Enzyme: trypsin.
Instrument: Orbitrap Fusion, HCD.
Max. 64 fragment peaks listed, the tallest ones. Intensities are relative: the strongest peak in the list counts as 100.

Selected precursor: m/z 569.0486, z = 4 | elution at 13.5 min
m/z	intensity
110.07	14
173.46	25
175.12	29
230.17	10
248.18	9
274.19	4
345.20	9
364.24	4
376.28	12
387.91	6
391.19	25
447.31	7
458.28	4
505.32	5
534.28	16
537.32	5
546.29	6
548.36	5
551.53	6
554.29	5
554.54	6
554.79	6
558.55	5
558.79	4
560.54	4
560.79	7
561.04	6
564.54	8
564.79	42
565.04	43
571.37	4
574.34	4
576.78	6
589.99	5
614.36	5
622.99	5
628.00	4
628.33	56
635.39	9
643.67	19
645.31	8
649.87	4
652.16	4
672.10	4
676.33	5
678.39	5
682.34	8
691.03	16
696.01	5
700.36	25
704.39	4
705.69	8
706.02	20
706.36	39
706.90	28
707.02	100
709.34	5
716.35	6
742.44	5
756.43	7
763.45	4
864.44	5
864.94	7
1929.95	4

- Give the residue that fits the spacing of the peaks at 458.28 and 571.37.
  They sit 113.09 apart, and that matches leucine or isoleucine (L/I) (residue mass 113.08).

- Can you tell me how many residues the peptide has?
  14 amino acid residues.

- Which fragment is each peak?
  y(1) (175.12), y(3) (391.19), y(7)^2 (576.78), y(8)^2 (645.31), y(9)^2 (709.34), y(13)^3 (643.67), b(1) (345.20), b(2) (458.28), b(3) (571.37), b(4)^2 (364.24), b(10)^3 (589.99), b(11)^3 (628.33), b(13)^3 (700.36), prec-H2O^4 (564.54), prec-NH3^4 (564.79), H immonium (110.07), intact tag (230.17), prec-NH3^4 M+1 (565.04)

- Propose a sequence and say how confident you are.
  1) [+229.1629]-DLLREQHC[+57.0215]K[+229.1629]EDSER, 99%